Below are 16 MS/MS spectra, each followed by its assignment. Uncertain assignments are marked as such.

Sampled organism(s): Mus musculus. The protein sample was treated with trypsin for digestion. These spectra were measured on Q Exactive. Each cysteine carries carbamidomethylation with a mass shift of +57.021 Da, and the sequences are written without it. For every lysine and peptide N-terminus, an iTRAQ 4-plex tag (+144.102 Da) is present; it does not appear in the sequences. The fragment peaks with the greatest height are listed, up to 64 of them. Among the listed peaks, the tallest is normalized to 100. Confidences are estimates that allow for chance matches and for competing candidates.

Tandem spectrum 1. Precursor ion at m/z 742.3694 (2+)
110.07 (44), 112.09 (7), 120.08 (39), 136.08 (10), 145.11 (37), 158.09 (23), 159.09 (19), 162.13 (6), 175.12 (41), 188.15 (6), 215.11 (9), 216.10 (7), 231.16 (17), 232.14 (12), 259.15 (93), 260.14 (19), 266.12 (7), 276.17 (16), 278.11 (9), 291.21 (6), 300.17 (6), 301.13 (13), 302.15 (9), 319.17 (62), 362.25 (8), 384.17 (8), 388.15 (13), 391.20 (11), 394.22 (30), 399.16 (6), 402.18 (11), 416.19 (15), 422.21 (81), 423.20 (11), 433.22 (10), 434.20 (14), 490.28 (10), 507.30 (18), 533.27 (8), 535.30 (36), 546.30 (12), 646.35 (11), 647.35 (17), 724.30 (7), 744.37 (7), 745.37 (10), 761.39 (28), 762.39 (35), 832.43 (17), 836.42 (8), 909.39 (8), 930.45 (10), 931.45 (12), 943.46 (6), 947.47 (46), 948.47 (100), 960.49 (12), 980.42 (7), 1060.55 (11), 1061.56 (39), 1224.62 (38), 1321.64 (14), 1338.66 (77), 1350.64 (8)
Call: none found

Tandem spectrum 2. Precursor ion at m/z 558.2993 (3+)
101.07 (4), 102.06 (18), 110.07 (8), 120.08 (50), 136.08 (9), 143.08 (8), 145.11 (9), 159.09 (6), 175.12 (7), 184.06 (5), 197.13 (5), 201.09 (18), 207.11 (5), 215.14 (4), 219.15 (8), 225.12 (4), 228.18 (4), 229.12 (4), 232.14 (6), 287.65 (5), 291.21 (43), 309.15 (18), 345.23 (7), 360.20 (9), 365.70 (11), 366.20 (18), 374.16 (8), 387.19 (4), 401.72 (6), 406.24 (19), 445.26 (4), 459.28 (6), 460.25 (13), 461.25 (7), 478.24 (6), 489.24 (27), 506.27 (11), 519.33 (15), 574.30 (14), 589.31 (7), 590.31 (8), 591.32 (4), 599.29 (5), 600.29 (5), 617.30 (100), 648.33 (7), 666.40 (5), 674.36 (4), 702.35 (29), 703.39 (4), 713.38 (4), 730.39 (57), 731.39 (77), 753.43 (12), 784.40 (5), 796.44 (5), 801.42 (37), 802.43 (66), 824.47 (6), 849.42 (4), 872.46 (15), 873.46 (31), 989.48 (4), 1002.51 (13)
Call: SLN(+0.98)NQFASFIDK
Confidence: 0.95
Also possible: none
Precursor error: +2.9 ppm | Intensity explained: 26% | Stretches of unproven order: none
Ions assigned:
291.21	y1
406.24	y2
519.33	y3
666.40	y4
753.43	y5
824.47	y6
232.14	b1
345.23	b2
460.25	b3
574.30	b4
702.35	b5
849.42	b6
989.48	b8-H2O
674.36	a5
101.07	immonium Q
120.08	immonium F
145.11	whole tag

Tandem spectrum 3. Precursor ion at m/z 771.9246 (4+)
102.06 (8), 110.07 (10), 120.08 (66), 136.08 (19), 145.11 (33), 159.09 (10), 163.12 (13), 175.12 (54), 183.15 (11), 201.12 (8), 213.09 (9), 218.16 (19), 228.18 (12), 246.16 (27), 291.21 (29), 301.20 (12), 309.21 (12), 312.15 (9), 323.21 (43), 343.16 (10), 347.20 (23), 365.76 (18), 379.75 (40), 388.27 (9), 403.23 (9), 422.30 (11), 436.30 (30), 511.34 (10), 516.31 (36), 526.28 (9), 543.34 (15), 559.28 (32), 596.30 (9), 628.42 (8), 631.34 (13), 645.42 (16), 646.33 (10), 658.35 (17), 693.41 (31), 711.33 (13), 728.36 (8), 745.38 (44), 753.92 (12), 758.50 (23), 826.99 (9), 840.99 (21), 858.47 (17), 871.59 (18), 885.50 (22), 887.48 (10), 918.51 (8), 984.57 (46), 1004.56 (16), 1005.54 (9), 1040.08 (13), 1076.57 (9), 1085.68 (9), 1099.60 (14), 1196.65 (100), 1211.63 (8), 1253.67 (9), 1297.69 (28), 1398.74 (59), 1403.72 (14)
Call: VKELLVDCYKPTEAFINDLLDR at M+1
Confidence: 0.99
Also possible: none
Intensity explained: 49% | Stretches of unproven order: V1-E3, V6-D7, C8-K10, P11-E13, L20-D21
Ions assigned:
175.12	y1
403.23	y3
516.31	y4
631.34	y5
745.38	y6
858.47	y7
1005.54	y8
1076.57	y9
1403.72	y12
645.42	b3
323.21	b3++
758.50	b4
379.75	b4++
871.59	b5
436.30	b5++
1085.68	b7
543.34	b7++
840.99	b10++
1004.56	b13++
1040.08	b14++
728.36	y6-NH3
1211.63	y19-NH3++
343.16	IND internal
596.30	CYK internal
628.42	KELL internal
711.33	DCYK internal
102.06	immonium E
120.08	immonium F
136.08	immonium Y
145.11	whole tag

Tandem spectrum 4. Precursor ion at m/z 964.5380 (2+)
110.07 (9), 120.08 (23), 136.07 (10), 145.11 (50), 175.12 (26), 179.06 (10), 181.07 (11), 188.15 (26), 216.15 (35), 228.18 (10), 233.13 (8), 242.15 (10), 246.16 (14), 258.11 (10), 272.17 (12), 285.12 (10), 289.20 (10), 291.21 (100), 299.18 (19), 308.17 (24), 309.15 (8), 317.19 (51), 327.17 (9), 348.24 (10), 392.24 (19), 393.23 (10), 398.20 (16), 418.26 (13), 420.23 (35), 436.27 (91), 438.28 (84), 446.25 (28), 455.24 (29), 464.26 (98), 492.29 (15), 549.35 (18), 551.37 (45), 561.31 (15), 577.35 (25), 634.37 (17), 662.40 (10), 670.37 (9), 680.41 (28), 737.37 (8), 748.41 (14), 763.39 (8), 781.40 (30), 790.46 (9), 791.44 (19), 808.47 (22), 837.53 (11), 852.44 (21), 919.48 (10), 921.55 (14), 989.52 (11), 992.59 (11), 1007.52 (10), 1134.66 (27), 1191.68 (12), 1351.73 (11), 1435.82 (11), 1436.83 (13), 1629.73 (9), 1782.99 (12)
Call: ATFIGNSTAIQELFK
Confidence: 0.99
Also possible: none
Precursor error: -2.3 ppm | Intensity explained: 64% | Stretches of unproven order: S7-T8
Ions assigned:
291.21	y1
438.28	y2
551.37	y3
680.41	y4
808.47	y5
921.55	y6
992.59	y7
1351.73	y11
216.15	b1
317.19	b2
464.26	b3
577.35	b4
634.37	b5
748.41	b6
1007.52	b9
662.40	y4-H2O
790.46	y5-H2O
791.44	y5-NH3
299.18	b2-H2O
446.25	b3-H2O
989.52	b9-H2O
188.15	a1
289.20	a2
436.27	a3
549.35	a4
242.15	IQ internal
258.11	QE internal
120.08	immonium F
145.11	whole tag

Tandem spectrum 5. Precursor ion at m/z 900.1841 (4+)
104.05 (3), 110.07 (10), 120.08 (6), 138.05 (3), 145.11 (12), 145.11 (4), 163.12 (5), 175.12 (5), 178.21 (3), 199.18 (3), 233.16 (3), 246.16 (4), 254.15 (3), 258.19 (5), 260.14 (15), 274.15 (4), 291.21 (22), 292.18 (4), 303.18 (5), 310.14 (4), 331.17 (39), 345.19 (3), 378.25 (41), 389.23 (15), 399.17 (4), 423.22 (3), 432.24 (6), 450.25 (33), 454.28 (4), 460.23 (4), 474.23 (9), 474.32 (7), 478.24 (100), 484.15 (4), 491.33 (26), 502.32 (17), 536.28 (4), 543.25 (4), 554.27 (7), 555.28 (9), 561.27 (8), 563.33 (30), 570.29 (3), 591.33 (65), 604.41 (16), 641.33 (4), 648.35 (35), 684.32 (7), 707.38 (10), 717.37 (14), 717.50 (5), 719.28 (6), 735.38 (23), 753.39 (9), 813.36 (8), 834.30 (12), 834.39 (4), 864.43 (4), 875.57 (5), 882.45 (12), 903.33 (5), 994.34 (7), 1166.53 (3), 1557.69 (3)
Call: ES(-18.01)ESCDCLQGFQLTHSLGGGTGSGMGTLLISK
Confidence: 0.10
Also possible: ESES(-18.01)CDCLQGFQLTHSLGGGTGSGMGTLLISK - 0.10; ESESCD(-18.01)CLQGFQLTHSLGGGTGSGMGTLLISK - 0.10; ESE(-18.01)SCDCLQGFQLTHSLGGGTGSGMGTLLISK - 0.05
Positional isomers that this scan does not fully resolve.
Ions assigned (top candidate):
291.21	y1
378.25	y2
491.33	y3
604.41	y4
717.50	y5
875.57	y7
274.15	b1
719.28	b5
834.30	b6
994.34	b7
246.16	a1
104.05	immonium M
110.07	immonium H
120.08	immonium F
145.11	whole tag

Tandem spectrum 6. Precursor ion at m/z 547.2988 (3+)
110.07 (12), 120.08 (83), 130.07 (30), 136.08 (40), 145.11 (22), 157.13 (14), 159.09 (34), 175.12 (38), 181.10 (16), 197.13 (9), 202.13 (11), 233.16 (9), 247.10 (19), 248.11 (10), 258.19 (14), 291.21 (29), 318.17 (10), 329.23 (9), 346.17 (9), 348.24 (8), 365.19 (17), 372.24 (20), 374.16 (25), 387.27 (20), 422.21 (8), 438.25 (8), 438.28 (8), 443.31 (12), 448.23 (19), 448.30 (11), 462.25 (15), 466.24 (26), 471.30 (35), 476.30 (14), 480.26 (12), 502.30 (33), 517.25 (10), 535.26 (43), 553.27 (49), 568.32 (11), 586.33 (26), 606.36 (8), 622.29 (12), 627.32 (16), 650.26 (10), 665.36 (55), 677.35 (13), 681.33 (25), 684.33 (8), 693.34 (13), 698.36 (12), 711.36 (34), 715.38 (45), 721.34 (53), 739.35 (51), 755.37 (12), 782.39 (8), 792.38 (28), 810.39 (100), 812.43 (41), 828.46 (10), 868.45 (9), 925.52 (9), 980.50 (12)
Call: INVN(+0.98)EIFYDLVR
Confidence: 0.99
Also possible: none
Precursor error: +0.4 ppm | Intensity explained: 36% | Stretches of unproven order: L10-V11
Ions assigned:
175.12	y1
387.27	y3
502.30	y4
665.36	y5
812.43	y6
925.52	y7
258.19	b1
372.24	b2
471.30	b3
586.33	b4
715.38	b5
828.46	b6
568.32	b4-H2O
443.31	a3
120.08	immonium F
136.08	immonium Y
145.11	whole tag

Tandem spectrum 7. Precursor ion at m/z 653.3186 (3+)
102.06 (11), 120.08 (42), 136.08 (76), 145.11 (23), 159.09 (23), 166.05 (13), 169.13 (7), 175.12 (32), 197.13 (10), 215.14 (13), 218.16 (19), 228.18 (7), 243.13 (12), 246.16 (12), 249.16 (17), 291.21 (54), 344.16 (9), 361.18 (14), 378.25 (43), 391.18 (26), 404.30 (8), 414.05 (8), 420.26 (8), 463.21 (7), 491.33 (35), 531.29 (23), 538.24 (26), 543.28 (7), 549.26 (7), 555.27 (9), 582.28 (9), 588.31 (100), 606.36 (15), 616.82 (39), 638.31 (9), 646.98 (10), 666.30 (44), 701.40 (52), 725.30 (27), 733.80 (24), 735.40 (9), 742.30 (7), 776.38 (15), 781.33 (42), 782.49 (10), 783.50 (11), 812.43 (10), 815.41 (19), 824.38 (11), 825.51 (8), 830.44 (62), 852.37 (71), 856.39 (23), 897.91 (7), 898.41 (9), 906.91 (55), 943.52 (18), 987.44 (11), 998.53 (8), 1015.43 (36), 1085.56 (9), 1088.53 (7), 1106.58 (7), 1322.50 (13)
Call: MDFQN(+0.98)AYIELGGLGER
Confidence: 0.99
Also possible: none
Precursor error: -1.7 ppm | Intensity explained: 55% | Stretches of unproven order: M1-D2, G12-L13, G14-E15
Ions assigned:
175.12	y1
361.18	y3
531.29	y5
588.31	y6
701.40	y7
830.44	y8
943.52	y9
1106.58	y10
391.18	b2
538.24	b3
666.30	b4
781.33	b5
852.37	b6
1015.43	b7
344.16	y3-NH3
812.43	y8-H2O
638.31	y12-NH3++
824.38	a6
987.44	a7
215.14	IE-CO internal
243.13	IE internal
102.06	immonium E
120.08	immonium F
136.08	immonium Y
145.11	whole tag

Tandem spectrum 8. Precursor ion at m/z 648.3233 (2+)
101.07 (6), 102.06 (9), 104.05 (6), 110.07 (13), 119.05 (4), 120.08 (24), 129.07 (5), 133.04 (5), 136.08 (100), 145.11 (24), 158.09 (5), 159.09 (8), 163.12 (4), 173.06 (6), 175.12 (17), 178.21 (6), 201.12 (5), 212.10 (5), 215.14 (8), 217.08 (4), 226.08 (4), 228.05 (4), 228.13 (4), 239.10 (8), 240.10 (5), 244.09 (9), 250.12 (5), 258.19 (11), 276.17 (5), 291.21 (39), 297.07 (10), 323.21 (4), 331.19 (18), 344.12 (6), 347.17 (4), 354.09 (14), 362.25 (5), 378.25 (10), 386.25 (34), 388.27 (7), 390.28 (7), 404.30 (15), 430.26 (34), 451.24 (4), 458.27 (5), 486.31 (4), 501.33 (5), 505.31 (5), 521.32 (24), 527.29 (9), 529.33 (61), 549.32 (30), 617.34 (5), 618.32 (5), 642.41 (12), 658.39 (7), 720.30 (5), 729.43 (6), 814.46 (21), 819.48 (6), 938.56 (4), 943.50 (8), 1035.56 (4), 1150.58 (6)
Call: WVVIGDENYG
Confidence: 0.99
Also possible: none
Precursor error: +0.4 ppm | Intensity explained: 41% | Stretches of unproven order: G5-D6, Y9-G10
Ions assigned:
239.10	y2
331.19	b1
430.26	b2
529.33	b3
642.41	b4
814.46	b6
943.50	b7
501.33	a3
102.06	immonium E
136.08	immonium Y
159.09	immonium W
145.11	whole tag

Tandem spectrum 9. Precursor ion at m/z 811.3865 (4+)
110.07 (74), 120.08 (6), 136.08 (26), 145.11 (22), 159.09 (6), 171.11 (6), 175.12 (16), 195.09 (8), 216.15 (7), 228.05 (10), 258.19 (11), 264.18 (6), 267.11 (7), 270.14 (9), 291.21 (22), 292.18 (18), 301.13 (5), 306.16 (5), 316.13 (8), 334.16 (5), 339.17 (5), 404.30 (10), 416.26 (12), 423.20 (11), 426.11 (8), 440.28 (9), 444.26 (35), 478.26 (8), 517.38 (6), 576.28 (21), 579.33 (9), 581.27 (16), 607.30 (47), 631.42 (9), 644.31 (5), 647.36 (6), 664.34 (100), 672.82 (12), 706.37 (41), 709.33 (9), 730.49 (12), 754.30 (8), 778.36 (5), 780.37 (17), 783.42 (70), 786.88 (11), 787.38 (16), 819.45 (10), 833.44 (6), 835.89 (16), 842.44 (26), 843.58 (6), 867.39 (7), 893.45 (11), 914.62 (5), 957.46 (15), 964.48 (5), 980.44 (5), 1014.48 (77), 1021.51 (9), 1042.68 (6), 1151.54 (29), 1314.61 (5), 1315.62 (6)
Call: FWEVISDEHGIDPTGTYHGDSD(-18.01)LQLER
Confidence: 0.35
Also possible: FWEVISDEHGIDPTGTYHGDS(-18.01)DLQLER - 0.35; FWEVISDEHGIDPTGTYHGDSDLQLE(-18.01)R - 0.15
Positional isomers that this scan does not fully resolve.
Ions assigned (top candidate):
175.12	y1
842.44	y7
957.46	y8
1014.48	y9
1151.54	y10
576.28	y10++
1314.61	y11
835.89	y15++
292.18	b1
478.26	b2
607.30	b3
706.37	b4
819.45	b5
1021.51	b7
644.31	b9++
672.82	b10++
786.88	b12++
778.36	y14-H2O++
264.18	a1
171.11	GI internal
195.09	HG internal
267.11	EH internal
301.13	YH internal
316.13	WE internal
339.17	D(-18.01)LQ internal
423.20	HGID internal
110.07	immonium H
120.08	immonium F
136.08	immonium Y
159.09	immonium W
145.11	whole tag
787.38	b12++ isotope
1315.62	y11 isotope

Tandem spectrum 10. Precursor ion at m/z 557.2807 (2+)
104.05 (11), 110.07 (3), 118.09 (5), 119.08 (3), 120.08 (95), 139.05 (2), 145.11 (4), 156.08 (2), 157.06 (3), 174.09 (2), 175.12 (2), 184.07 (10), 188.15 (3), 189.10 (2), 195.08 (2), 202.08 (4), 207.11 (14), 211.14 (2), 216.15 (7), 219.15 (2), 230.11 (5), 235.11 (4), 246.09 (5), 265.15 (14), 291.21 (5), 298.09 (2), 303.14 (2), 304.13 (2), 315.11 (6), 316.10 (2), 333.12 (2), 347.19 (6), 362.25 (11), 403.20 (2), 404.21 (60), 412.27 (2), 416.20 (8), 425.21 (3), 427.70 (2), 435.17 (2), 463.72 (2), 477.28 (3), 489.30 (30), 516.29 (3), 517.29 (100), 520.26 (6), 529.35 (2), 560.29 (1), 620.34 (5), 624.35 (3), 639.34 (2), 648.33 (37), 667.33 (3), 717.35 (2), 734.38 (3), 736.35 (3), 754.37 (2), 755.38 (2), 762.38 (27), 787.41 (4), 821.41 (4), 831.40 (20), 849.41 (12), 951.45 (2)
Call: AMGIMNSFV
Confidence: 0.99
Also possible: none
Precursor error: -1.1 ppm | Intensity explained: 82% | Stretches of unproven order: none
Ions assigned:
118.09	y1
265.15	y2
216.15	b1
347.19	b2
404.21	b3
517.29	b4
648.33	b5
762.38	b6
849.41	b7
831.40	b7-H2O
188.15	a1
489.30	a4
620.34	a5
734.38	a6
821.41	a7
174.09	NS-CO internal
184.07	NS-H2O internal
202.08	NS internal
207.11	SF-CO internal
235.11	SF internal
246.09	MN internal
315.11	MNS-H2O internal
333.12	MNS internal
104.05	immonium M
120.08	immonium F
145.11	whole tag

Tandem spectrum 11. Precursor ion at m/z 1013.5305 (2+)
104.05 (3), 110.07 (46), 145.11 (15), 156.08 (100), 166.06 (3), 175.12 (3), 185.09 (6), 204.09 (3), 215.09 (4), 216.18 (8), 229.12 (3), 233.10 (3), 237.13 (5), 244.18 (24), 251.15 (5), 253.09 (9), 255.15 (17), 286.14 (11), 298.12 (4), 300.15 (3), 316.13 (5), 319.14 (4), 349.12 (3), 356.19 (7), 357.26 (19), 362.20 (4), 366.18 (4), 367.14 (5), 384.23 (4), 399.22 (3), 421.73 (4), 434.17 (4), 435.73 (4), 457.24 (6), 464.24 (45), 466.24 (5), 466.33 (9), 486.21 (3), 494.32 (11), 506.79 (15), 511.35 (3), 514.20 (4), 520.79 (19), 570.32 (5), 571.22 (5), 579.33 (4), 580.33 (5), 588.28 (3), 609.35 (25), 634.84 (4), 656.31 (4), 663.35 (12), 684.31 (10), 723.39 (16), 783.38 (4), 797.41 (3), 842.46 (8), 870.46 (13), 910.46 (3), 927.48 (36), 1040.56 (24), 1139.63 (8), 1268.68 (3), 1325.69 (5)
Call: VIHDNFGIVEGLMTTVH
Confidence: 0.99
Also possible: none
Precursor error: -0.5 ppm | Intensity explained: 77% | Stretches of unproven order: none
Ions assigned:
156.08	y1
255.15	y2
356.19	y3
457.24	y4
588.28	y5
244.18	b1
357.26	b2
494.32	b3
609.35	b4
723.39	b5
870.46	b6
927.48	b7
1040.56	b8
520.79	b8++
1139.63	b9
570.32	b9++
1268.68	b10
634.84	b10++
1325.69	b11
663.35	b11++
237.13	y2-H2O
910.46	b7-NH3
216.18	a1
466.33	a3
842.46	a6
215.09	MT-H2O internal
229.12	VE internal
233.10	MT internal
251.15	IH internal
253.09	HD internal
286.14	VEG internal
300.15	EGL internal
319.14	NFG internal
366.18	IHD internal
367.14	HDN internal
399.22	GIVE internal
434.17	DNFG internal
514.20	HDNF internal
104.05	immonium M
110.07	immonium H
145.11	whole tag

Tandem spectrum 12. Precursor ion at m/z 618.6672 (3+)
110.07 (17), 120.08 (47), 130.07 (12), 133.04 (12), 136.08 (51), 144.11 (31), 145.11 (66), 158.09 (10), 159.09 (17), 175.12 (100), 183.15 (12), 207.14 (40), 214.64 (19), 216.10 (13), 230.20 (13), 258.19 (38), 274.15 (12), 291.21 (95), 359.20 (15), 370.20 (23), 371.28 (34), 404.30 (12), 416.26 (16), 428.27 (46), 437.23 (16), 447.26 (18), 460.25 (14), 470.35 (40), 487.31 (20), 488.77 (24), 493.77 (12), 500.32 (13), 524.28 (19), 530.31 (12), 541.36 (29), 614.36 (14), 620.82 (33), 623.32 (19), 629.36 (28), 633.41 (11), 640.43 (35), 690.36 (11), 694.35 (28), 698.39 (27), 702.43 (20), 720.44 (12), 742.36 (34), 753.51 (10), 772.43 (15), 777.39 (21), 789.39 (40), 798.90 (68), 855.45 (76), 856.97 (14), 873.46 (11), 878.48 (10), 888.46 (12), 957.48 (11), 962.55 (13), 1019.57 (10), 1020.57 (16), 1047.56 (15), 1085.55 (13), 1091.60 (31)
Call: none found

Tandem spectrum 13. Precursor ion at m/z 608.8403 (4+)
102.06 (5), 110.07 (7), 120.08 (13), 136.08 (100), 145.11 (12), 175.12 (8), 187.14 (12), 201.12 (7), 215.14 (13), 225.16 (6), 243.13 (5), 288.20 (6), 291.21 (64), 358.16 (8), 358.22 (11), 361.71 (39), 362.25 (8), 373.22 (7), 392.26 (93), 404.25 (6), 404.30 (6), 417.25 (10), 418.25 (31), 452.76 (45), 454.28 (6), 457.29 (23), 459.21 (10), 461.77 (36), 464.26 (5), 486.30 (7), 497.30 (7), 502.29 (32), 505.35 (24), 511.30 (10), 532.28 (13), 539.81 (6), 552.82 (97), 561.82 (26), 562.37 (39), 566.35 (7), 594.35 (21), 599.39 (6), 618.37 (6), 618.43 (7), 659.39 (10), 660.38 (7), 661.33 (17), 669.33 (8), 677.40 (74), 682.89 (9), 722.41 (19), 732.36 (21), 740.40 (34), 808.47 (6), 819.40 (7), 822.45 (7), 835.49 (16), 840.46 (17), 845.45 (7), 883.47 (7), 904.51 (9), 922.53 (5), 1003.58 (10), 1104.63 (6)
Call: NVVHQLSVTLEDLYN(+0.98)GITK
Confidence: 0.90
Also possible: none
Precursor error: +4.9 ppm | Intensity explained: 84% | Stretches of unproven order: N1-V2
Ions assigned:
291.21	y1
392.26	y2
505.35	y3
562.37	y4
677.40	y5
840.46	y6
358.22	b2
457.29	b3
594.35	b4
722.41	b5
361.71	b5++
835.49	b6
418.25	b6++
922.53	b7
461.77	b7++
511.30	b8++
561.82	b9++
618.37	b10++
682.89	b11++
740.40	b12++
659.39	y5-H2O
660.38	y5-NH3
822.45	y6-H2O
904.51	b7-H2O
452.76	b7-H2O++
1003.58	b8-H2O
502.29	b8-H2O++
1104.63	b9-H2O
552.82	b9-H2O++
566.35	a4
187.14	TL-CO internal
201.12	LS internal
215.14	TL internal
243.13	LE internal
358.16	LED internal
459.21	TLED internal
464.26	VVHQ internal
102.06	immonium E
110.07	immonium H
136.08	immonium Y
145.11	whole tag

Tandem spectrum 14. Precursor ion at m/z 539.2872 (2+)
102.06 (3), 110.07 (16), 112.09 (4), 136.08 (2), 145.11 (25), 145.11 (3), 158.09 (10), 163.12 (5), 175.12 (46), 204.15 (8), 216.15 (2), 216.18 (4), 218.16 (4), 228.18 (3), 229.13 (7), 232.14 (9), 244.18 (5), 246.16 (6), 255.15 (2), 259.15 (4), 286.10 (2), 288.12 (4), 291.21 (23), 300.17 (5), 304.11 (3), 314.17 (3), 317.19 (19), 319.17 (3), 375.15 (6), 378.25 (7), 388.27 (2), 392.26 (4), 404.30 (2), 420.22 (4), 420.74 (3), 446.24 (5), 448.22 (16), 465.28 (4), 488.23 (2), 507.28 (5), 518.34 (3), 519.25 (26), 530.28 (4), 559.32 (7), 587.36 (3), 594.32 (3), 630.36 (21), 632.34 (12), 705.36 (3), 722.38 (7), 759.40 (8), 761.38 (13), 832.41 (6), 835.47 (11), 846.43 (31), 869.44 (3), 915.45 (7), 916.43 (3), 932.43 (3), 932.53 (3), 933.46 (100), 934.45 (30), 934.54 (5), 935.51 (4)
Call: SSEALEAAR
Confidence: 0.99
Also possible: none
Precursor error: +1.4 ppm | Intensity explained: 50% | Stretches of unproven order: none
Ions assigned:
175.12	y1
246.16	y2
317.19	y3
446.24	y4
559.32	y5
630.36	y6
759.40	y7
846.43	y8
232.14	b1
319.17	b2
448.22	b3
519.25	b4
632.34	b5
761.38	b6
832.41	b7
158.09	y1-NH3
229.13	y2-NH3
300.17	y3-NH3
204.15	a1
420.22	a3
530.28	precursor-H2O++
288.12	SEA internal
314.17	EAL internal
102.06	immonium E
112.09	immonium R-NH3
145.11	whole tag

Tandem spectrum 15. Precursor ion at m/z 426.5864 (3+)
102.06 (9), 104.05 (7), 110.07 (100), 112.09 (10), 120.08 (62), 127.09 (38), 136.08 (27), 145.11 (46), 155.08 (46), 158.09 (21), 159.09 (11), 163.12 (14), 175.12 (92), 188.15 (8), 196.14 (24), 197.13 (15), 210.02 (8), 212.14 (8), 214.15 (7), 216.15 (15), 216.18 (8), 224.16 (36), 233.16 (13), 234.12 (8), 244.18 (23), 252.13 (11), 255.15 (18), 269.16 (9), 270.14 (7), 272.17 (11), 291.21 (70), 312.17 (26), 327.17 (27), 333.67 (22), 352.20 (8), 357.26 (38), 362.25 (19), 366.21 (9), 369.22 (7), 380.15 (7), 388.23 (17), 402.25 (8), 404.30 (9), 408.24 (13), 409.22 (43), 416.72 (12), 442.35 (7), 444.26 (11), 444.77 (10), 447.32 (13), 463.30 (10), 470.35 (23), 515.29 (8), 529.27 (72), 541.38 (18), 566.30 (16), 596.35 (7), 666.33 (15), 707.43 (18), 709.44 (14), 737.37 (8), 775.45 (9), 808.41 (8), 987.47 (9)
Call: VLIAAHGN(-17.03)SLR
Confidence: 0.70
Also possible: none
Ions assigned:
175.12	y1
529.27	y5
666.33	y6
333.67	y6++
737.37	y7
808.41	y8
244.18	b1
357.26	b2
470.35	b3
541.38	b4
158.09	y1-NH3
216.18	a1
442.35	a3
110.07	immonium H
112.09	immonium R-NH3
145.11	whole tag

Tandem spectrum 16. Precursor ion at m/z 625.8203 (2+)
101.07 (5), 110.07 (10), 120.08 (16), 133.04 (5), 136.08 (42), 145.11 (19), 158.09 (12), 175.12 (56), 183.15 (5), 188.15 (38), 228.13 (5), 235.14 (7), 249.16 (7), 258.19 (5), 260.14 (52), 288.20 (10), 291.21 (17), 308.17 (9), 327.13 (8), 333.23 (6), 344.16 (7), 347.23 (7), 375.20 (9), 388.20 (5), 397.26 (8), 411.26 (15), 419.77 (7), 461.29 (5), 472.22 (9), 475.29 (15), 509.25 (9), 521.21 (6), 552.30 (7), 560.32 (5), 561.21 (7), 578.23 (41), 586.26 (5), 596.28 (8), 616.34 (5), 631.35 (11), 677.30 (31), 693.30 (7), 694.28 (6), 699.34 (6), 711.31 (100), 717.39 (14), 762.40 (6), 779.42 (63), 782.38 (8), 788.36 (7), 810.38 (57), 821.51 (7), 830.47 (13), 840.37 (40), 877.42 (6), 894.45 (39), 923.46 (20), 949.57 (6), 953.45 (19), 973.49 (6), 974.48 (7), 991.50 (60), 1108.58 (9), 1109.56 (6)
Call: DPN(+0.98)NLFMVR
Confidence: 0.99
Also possible: none
Precursor error: +1.1 ppm | Intensity explained: 36% | Stretches of unproven order: F6-V8
Ions assigned:
175.12	y1
552.30	y4
779.42	y6
894.45	y7
991.50	y8
260.14	b1
472.22	b3
586.26	b4
699.34	b5
158.09	y1-NH3
388.20	y3-NH3
762.40	y6-NH3
877.42	y7-NH3
974.48	y8-NH3
327.13	PN(+0.98)N internal
375.20	NLF internal
120.08	immonium F
145.11	whole tag